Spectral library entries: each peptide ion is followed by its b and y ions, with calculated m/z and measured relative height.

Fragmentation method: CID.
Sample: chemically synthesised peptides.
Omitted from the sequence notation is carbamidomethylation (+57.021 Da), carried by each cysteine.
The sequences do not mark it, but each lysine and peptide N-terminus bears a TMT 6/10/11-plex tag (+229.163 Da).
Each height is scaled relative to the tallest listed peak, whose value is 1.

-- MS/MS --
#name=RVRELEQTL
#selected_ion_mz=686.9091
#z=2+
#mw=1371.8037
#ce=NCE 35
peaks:
(386.271, 0.346) <b1>
(442.287, 0.231) <b5++>
(485.340, 0.154) <b2>
(490.251, 0.038) <y4>
(506.809, 1.000) <b6++>
(570.838, 0.539) <b7++>
(603.335, 0.115) <y5>
(621.362, 0.923) <b8++>
(641.441, 0.308) <b3>
(770.483, 0.077) <b4>
(883.568, 0.038) <b5>
(888.479, 0.077) <y7>
(987.547, 0.308) <y8>
(1012.610, 0.038) <b6>

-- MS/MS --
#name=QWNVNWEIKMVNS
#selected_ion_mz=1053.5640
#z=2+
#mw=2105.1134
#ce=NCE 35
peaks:
(358.229, 0.241) <b1>
(525.297, 0.034) <y7++>
(544.308, 0.103) <b2>
(618.336, 0.103) <y8++>
(658.351, 0.414) <b3>
(675.358, 0.103) <y9++>
(724.892, 0.310) <y10++>
(757.419, 0.379) <b4>
(781.914, 0.069) <y11++>
(807.460, 0.310) <y5>
(828.967, 0.965) <b9++>
(871.462, 0.345) <b5>
(894.487, 0.931) <b10++>
(920.544, 0.448) <y6>
(944.021, 0.896) <b11++>
(1001.043, 1.000) <b12++>
(1057.542, 0.069) <b6>
(1186.584, 0.310) <b7>
(1235.666, 0.172) <y8>
(1299.668, 0.241) <b8>
(1349.708, 0.345) <y9>
(1448.777, 0.138) <y10>
(1562.820, 0.138) <y11>
(1748.899, 0.207) <y12>

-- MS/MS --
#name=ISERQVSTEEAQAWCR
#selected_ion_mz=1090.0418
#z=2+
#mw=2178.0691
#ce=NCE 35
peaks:
(592.266, 0.250) <y4>
(715.430, 0.250) <b4>
(791.362, 0.750) <y6>
(794.412, 0.250) <b12++>
(810.881, 1.000) <y13++>
(829.931, 0.250) <b13++>
(918.918, 0.500) <y15++>
(920.404, 1.000) <y7>
(1002.986, 0.500) <b15++>
(1029.589, 0.250) <b7>
(1049.447, 0.250) <y8>
(1259.679, 0.250) <b9>
(1388.722, 0.750) <b10>
(1464.654, 0.250) <y12>

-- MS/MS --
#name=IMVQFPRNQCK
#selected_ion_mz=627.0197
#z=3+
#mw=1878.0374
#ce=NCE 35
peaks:
(343.254, 0.189) <b1>
(376.276, 0.244) <y1>
(467.758, 0.011) <y5++>
(474.295, 0.167) <b2>
(516.285, 0.200) <y6++>
(536.306, 0.133) <y2>
(551.326, 0.122) <b7++>
(573.363, 0.222) <b3>
(589.819, 0.133) <y7++>
(608.347, 0.578) <b8++>
(653.848, 0.167) <y8++>
(664.365, 0.122) <y3>
(672.376, 0.022) <b9++>
(701.422, 0.311) <b4>
(703.382, 0.333) <y9++>
(752.392, 0.089) <b10++>
(768.902, 1.000) <y10++>
(778.408, 0.167) <y4>
(848.490, 0.278) <b5>
(1031.562, 0.033) <y6>

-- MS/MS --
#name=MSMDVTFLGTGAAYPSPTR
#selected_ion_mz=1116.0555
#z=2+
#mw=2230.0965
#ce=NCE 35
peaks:
(361.211, 0.110) <b1>
(373.219, 0.030) <y3>
(448.243, 0.110) <b2>
(460.251, 0.010) <y4>
(510.759, 0.010) <y10++>
(539.270, 0.020) <y11++>
(557.304, 0.220) <y5>
(579.283, 0.080) <b3>
(694.310, 1.000) <b4>
(720.367, 0.120) <y6>
(791.405, 0.080) <y7>
(793.379, 0.230) <b5>
(862.442, 0.050) <y8>
(894.426, 0.220) <b6>
(919.463, 0.170) <y9>
(1020.511, 0.110) <y10>
(1041.495, 0.140) <b7>
(1077.532, 0.600) <y11>
(1154.579, 0.290) <b8>
(1190.616, 0.200) <y12>
(1211.600, 0.040) <b9>
(1312.648, 0.030) <b10>
(1337.685, 0.110) <y13>
(1369.669, 0.030) <b11>
(1438.733, 0.210) <y14>
(1440.706, 0.280) <b12>
(1511.744, 0.060) <b13>
(1537.801, 0.280) <y15>
(1652.828, 0.060) <y16>
(1674.807, 0.070) <b14>
(1783.868, 0.050) <y17>
(1858.892, 0.010) <b16>
(1870.900, 0.030) <y18>

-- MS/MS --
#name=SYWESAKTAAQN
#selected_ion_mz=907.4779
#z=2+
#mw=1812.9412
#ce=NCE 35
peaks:
(317.202, 0.030) <b1>
(480.266, 0.090) <b2>
(655.861, 0.200) <b7++>
(666.345, 0.080) <b3>
(667.849, 0.010) <y10++>
(706.385, 0.210) <b8++>
(741.903, 0.280) <b9++>
(777.422, 0.580) <b10++>
(795.387, 0.210) <b4>
(841.451, 1.000) <b11++>
(861.499, 0.070) <y6>
(882.419, 0.080) <b5>
(932.536, 0.040) <y7>
(953.457, 0.050) <b6>
(1019.568, 0.110) <y8>
(1148.611, 0.050) <y9>
(1310.714, 0.040) <b7>
(1334.690, 0.040) <y10>
(1482.799, 0.020) <b9>
(1497.754, 0.030) <y11>
(1553.836, 0.020) <b10>

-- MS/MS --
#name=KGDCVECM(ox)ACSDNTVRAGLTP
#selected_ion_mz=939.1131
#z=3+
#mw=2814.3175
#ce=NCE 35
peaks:
(380.242, 0.565) <b3++>
(460.257, 0.087) <b4++>
(509.791, 0.130) <b5++>
(574.313, 0.391) <b6++>
(587.428, 0.043) <b1>
(614.362, 0.174) <y6>
(654.328, 0.304) <b7++>
(713.430, 0.087) <y7>
(727.846, 0.217) <b8++>
(759.477, 0.174) <b3>
(763.364, 0.261) <b9++>
(814.478, 0.130) <y8>
(834.861, 0.087) <y15++>
(843.380, 0.261) <b10++>
(886.896, 1.000) <b11++>
(919.507, 0.043) <b4>
(928.521, 0.174) <y9>
(944.409, 0.043) <b12++>
(1001.431, 0.130) <b13++>
(1018.576, 0.087) <b5>
(1043.548, 0.130) <y10>
(1051.954, 0.087) <b14++>
(1101.489, 0.130) <b15++>
(1130.580, 0.261) <y11>
(1147.618, 0.261) <b6>
(1179.539, 0.130) <b16++>
(1243.568, 0.130) <b18++>
(1290.611, 0.217) <y12>
(1300.110, 0.565) <b19++>
(1350.634, 0.174) <b20++>
(1361.648, 0.130) <y13>

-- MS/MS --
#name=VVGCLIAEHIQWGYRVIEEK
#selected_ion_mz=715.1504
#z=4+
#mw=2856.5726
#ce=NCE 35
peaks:
(329.239, 0.030) <b1>
(334.876, 0.020) <y6+++>
(376.276, 0.100) <y1>
(423.760, 0.010) <y5++>
(428.307, 0.030) <b2>
(485.328, 0.030) <b3>
(501.811, 0.020) <y6++>
(505.318, 0.100) <y2>
(550.645, 0.020) <y11+++>
(583.343, 0.050) <y7++>
(596.332, 0.360) <y12+++>
(604.837, 0.240) <b9++>
(611.853, 0.280) <y8++>
(634.361, 0.120) <y3>
(639.346, 0.040) <y13+++>
(645.359, 0.170) <b4>
(661.379, 0.200) <b10++>
(663.025, 0.140) <y14+++>
(671.363, 0.140) <b15+++>
(700.719, 0.090) <y15+++>
(704.893, 0.130) <y9++>
(725.408, 0.110) <b11++>
(738.414, 0.020) <y16+++>
(742.080, 0.100) <b17+++>
(747.445, 0.080) <y4>
(758.443, 0.340) <b5>
(768.922, 1.000) <y10++>
(785.094, 0.060) <b18+++>
(791.758, 0.030) <y17+++>
(810.765, 0.040) <y18+++>
(818.448, 0.060) <b12++>
(825.464, 0.740) <y11++>
(828.109, 0.050) <b19+++>
(843.788, 0.040) <y19+++>
(846.513, 0.080) <y5>
(871.527, 0.170) <b6>
(893.994, 0.480) <y12++>
(928.490, 0.020) <b14++>
(942.564, 0.110) <b7>
(958.515, 0.260) <y13++>
(994.034, 0.520) <y14++>
(1050.576, 0.080) <y15++>
(1056.075, 0.020) <b16++>
(1071.607, 0.260) <b8>
(1107.118, 0.010) <y16++>
(1112.617, 0.010) <b17++>
(1187.133, 0.030) <y17++>
(1215.644, 0.010) <y18++>

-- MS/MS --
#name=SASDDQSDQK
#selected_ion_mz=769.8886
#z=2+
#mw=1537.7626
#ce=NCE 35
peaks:
(317.202, 0.070) <b1>
(376.276, 0.150) <y1>
(388.239, 0.060) <b2>
(475.271, 0.030) <b3>
(504.334, 0.790) <y2>
(532.757, 0.010) <y7++>
(590.298, 0.530) <b4>
(611.791, 0.020) <y9++>
(619.361, 0.080) <y3>
(705.325, 0.670) <b5>
(706.393, 0.310) <y4>
(833.384, 0.050) <b6>
(834.452, 0.470) <y5>
(920.416, 0.060) <b7>
(949.479, 0.470) <y6>
(1035.443, 1.000) <b8>
(1064.506, 0.040) <y7>
(1151.538, 0.060) <y8>
(1163.501, 0.080) <b9>
(1222.575, 0.060) <y9>

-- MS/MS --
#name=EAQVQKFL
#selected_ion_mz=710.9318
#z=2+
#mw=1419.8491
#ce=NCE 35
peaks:
(359.213, 0.240) <b1>
(430.250, 0.150) <b2>
(531.829, 0.030) <y7++>
(558.308, 0.550) <b3>
(571.850, 0.580) <b6++>
(636.428, 0.260) <y3>
(645.385, 1.000) <b7++>
(657.377, 0.220) <b4>
(764.487, 0.260) <y4>
(785.435, 0.180) <b5>
(863.555, 0.220) <y5>
(991.614, 0.150) <y6>
(1062.651, 0.310) <y7>

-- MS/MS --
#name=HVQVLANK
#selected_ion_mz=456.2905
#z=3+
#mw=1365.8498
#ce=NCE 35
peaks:
(245.663, 0.020) <y2++>
(281.182, 0.030) <y3++>
(297.682, 0.210) <b3++>
(337.724, 0.060) <y4++>
(347.216, 1.000) <b4++>
(367.229, 0.030) <b1>
(376.276, 0.100) <y1>
(387.258, 0.040) <y5++>
(403.758, 0.590) <b5++>
(439.276, 0.400) <b6++>
(466.298, 0.030) <b2>
(490.319, 0.470) <y2>
(496.298, 0.120) <b7++>
(561.356, 0.520) <y3>
(594.356, 0.090) <b3>
(674.440, 0.110) <y4>
(693.424, 0.130) <b4>
(773.508, 0.020) <y5>
(806.509, 0.020) <b5>

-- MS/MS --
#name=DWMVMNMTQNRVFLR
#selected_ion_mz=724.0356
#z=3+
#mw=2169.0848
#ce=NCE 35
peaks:
(288.203, 0.043) <y2>
(345.197, 0.215) <b1>
(345.724, 0.054) <y5++>
(402.746, 0.011) <y6++>
(435.271, 0.086) <y3>
(466.775, 0.021) <y7++>
(517.299, 0.065) <y8++>
(531.276, 0.140) <b2>
(534.340, 0.118) <y4>
(582.819, 0.065) <y9++>
(639.840, 0.097) <y10++>
(662.317, 0.387) <b3>
(690.441, 0.118) <y5>
(705.361, 0.290) <y11++>
(754.895, 0.161) <y12++>
(761.385, 0.495) <b4>
(804.484, 0.054) <y6>
(818.883, 0.323) <b11++>
(820.415, 0.226) <y13++>
(868.418, 0.280) <b12++>
(892.426, 0.215) <b5>
(913.455, 1.000) <y14++>
(932.542, 0.032) <y7>
(941.952, 0.688) <b13++>
(998.494, 0.709) <b14++>
(1006.469, 0.731) <b6>
(1033.590, 0.021) <y8>
(1137.509, 0.054) <b7>
(1238.557, 0.021) <b8>
(1278.674, 0.032) <y10>

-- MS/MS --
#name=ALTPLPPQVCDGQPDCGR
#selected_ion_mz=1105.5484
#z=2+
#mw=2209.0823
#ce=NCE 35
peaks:
(392.171, 0.220) <y3>
(414.291, 0.210) <b2>
(515.339, 0.410) <b3>
(604.251, 0.130) <y5>
(612.392, 0.020) <b4>
(725.476, 0.590) <b5>
(743.314, 0.230) <y13++>
(789.331, 0.910) <y7>
(822.529, 0.010) <b6>
(848.383, 0.010) <y15++>
(898.906, 0.030) <y16++>
(904.358, 0.030) <y8>
(1047.640, 0.060) <b8>
(1064.388, 0.090) <y9>
(1146.708, 0.060) <b9>
(1163.457, 0.060) <y10>
(1291.515, 0.020) <y11>
(1306.739, 0.020) <b10>
(1388.568, 0.100) <y12>
(1421.766, 0.470) <b11>
(1478.787, 0.010) <b12>
(1485.621, 1.000) <y13>
(1598.705, 0.040) <y14>
(1606.846, 0.110) <b13>
(1695.758, 0.580) <y15>
(1796.805, 0.130) <y16>
(1818.926, 0.140) <b15>
(1909.890, 0.050) <y17>

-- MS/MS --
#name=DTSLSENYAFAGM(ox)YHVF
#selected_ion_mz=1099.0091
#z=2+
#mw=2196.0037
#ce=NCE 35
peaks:
(345.197, 0.070) <b1>
(402.214, 0.040) <y3>
(533.277, 0.040) <b3>
(565.277, 0.040) <y4>
(611.273, 0.020) <y10++>
(646.361, 0.080) <b4>
(712.312, 0.020) <y5>
(733.393, 0.050) <b5>
(769.334, 0.110) <y6>
(776.332, 0.060) <y13++>
(840.371, 0.100) <y7>
(862.436, 0.170) <b6>
(926.914, 0.010) <y16++>
(966.935, 1.000) <b15++>
(976.478, 0.100) <b7>
(987.439, 0.140) <y8>
(1016.470, 0.790) <b16++>
(1058.476, 0.360) <y9>
(1139.542, 0.170) <b8>
(1210.579, 0.290) <b9>
(1221.540, 0.030) <y10>
(1335.583, 0.050) <y11>
(1357.647, 0.270) <b10>
(1428.684, 0.270) <b11>
(1464.625, 0.010) <y12>
(1485.706, 0.090) <b12>
(1551.657, 0.060) <y13>
(1632.741, 0.090) <b13>
(1751.773, 0.010) <y15>
(1795.805, 0.110) <b14>
(1852.821, 0.020) <y16>